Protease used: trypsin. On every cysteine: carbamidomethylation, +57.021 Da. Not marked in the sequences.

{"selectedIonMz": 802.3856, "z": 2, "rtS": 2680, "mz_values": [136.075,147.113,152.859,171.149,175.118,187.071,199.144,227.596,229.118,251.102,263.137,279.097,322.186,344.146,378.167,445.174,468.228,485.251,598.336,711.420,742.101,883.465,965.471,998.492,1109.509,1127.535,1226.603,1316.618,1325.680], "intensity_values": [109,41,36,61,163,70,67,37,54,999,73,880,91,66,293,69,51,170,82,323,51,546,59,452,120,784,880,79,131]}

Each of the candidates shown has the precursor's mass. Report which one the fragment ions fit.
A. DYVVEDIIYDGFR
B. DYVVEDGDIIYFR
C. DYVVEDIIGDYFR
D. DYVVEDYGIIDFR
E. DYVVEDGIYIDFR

Best fit: B
Matches among the b and y ions: 9 for A, 12 for B, 10 for C, 9 for D and 9 for E.

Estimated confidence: high, 99%
Assignments: 175.118 (y1); 322.186 (y2); 485.251 (y3); 598.336 (y4); 711.420 (y5); 883.465 (y7); 998.492 (y8); 1127.535 (y9); 1226.603 (y10); 1325.680 (y11); 279.097 (b2); 378.167 (b3); 468.228 (y3-NH3); 251.102 (a2); 171.149 (int(VV-CO)); 199.144 (int(VV)); 229.118 (int(VE)); 263.137 (int(YV)); 344.146 (int(VED)); 136.075 (imm. Y)